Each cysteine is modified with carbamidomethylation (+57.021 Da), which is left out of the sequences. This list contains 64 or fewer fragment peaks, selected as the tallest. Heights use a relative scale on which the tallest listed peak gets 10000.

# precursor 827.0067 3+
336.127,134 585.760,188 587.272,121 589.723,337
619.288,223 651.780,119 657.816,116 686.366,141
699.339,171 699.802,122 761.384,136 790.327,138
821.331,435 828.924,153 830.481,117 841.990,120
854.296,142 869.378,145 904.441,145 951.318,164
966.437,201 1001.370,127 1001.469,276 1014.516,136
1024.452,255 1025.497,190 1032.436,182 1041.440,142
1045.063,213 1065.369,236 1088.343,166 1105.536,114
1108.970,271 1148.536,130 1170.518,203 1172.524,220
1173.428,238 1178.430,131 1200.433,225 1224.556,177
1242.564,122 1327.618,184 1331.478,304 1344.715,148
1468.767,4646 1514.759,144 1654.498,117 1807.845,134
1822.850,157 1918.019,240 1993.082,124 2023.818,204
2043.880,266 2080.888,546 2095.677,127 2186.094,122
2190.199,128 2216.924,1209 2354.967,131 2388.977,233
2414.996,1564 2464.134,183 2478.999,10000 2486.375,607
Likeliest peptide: DM[+15.9949]HGDSEYNIMFGPDICGPGTK and a sodium ion in place of a proton (+21.982 Da), position not fixed by the fragments (uncertain, 40%); else other (uncertain, 60%)
Precursor neutral mass: 2477.998 Da
Annotated peaks: y11 2+ (585.760); b10 2+ (589.723); y6 (619.288); precursor-NH3 3+ (821.331); y8 (869.378); b8 (951.318); y9 (966.437); b9 (1065.369); y20 2+ (1108.970); y11 (1170.518); b10 (1178.430); y20 (2216.924); precursor (2478.999)

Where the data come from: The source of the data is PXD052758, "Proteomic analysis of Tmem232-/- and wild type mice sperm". Species: Mus musculus. The sample: material: sperm from caudal epididymis; time: 8 weeks old; multiplexed genotypes: Tmem232 knockout and wild type. Protease used: trypsin. Acquired on timsTOF Pro. Fragments with a clear isotope pattern were recalculated as singly charged ions.